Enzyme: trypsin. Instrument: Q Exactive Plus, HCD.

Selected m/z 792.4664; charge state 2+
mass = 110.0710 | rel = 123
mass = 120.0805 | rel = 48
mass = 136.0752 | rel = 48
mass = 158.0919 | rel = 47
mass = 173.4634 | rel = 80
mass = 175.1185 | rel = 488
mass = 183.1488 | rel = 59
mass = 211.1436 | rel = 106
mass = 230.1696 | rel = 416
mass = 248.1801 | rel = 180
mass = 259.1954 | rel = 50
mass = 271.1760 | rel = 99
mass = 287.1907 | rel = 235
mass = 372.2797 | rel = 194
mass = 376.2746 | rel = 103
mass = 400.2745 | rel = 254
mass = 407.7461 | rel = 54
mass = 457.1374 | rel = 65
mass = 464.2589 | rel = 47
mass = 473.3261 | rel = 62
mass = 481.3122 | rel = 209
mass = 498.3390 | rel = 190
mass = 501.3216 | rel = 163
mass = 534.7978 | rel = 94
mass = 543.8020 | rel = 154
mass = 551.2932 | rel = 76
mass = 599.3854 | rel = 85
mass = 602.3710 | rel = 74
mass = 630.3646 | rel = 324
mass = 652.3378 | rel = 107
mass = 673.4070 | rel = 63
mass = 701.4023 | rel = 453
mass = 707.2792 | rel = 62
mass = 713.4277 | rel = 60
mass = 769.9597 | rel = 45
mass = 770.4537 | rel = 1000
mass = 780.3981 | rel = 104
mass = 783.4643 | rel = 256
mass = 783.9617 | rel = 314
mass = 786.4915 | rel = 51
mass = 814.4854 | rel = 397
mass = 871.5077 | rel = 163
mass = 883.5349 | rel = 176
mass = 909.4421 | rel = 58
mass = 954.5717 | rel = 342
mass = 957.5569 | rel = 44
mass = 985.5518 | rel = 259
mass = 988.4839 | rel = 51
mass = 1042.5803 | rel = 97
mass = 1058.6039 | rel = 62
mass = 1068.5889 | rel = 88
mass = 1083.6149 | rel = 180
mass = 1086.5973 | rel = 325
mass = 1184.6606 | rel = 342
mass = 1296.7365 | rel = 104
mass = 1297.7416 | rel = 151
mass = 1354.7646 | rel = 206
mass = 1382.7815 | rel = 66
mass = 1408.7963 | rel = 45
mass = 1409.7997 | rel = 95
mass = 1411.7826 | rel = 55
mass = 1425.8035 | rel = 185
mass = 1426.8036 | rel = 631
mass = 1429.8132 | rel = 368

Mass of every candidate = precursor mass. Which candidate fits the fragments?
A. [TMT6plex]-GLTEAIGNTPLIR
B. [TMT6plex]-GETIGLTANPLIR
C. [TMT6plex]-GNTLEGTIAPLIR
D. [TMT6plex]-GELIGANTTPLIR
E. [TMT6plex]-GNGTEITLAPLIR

A: [TMT6plex]-GLTEAIGNTPLIR. Counting the matched b and y ions gives 20 for A, 9 for B, 7 for C, 12 for D and 7 for E.

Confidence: near certain, 99%
Fragment assignments: y1-NH3 at 158.09 | y1 at 175.12 | int PL-CO at 183.15 | int PL at 211.14 | tag ion at 230.17 | a1 at 259.20 | y2-NH3 at 271.18 | b1 at 287.19 | a2 at 372.28 | b2 at 400.27 | a3 at 473.33 | y4-NH3 at 481.31 | y4 at 498.34 | b3 at 501.32 | y5 at 599.39 | a4 at 602.37 | b4 at 630.36 | a5 at 673.41 | b5 at 701.40 | y6 at 713.43 | y7 at 770.45 | precursor-H2O 2+ at 783.46 | precursor-NH3 2+ at 783.96 | a6 at 786.49 | b6 at 814.49 | b7 at 871.51 | y8 at 883.53 | y9 at 954.57 | a8 at 957.56 | b8 at 985.55 | a9 at 1058.60 | b9-H2O at 1068.59 | y10 at 1083.61 | b9 at 1086.60 | y11 at 1184.66 | b11 at 1296.74 | y12 at 1297.74